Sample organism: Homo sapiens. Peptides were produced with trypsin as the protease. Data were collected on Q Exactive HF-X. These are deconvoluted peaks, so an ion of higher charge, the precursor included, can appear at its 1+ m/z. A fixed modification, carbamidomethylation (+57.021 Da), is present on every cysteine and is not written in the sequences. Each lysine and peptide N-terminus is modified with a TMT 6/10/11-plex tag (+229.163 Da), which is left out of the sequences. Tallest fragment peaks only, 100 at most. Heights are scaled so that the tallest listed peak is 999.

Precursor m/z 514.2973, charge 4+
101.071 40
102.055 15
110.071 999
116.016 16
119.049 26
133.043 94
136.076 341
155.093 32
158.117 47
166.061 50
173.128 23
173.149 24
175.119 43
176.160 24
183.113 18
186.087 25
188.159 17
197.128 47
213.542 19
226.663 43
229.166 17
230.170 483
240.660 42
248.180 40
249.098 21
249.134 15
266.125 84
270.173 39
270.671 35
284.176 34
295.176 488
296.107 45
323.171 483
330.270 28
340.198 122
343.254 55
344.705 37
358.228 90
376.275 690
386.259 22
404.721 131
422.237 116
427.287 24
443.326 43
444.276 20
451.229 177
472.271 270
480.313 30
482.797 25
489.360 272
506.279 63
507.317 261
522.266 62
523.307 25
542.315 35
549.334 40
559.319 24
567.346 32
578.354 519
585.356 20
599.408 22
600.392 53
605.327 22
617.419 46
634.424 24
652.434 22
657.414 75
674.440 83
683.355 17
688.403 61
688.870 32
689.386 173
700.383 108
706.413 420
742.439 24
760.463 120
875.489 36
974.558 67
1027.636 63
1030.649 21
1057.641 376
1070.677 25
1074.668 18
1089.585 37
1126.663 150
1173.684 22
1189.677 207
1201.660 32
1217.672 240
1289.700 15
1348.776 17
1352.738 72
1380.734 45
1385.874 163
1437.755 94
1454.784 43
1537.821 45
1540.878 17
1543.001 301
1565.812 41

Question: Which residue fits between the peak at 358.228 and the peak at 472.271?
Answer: Gap of 114.043 observed, consistent with residue mass 114.043 for asparagine (N).

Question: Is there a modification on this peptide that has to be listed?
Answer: None.

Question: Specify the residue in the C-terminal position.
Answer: The residue is lysine (K).

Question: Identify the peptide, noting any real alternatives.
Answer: QNLDKCYGQIK
Conf.: very strong

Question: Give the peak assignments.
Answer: [(101.071, "imm. Q"), (133.043, "imm. C(cam)"), (136.076, "imm. Y"), (230.170, "intact tag"), (358.228, "b1"), (376.275, "y1"), (444.276, "a2"), (472.271, "b2"), (489.360, "y2"), (567.346, "b3-H2O"), (585.356, "b3"), (599.408, "y3-H2O"), (600.392, "y3-NH3"), (617.419, "y3"), (657.414, "y4-NH3"), (674.440, "y4"), (683.355, "b4-NH3"), (700.383, "b4"), (1057.641, "b5"), (1189.677, "a6"), (1217.672, "b6"), (1352.738, "a7"), (1380.734, "b7"), (1437.755, "b8"), (1537.821, "a9"), (1565.812, "b9")]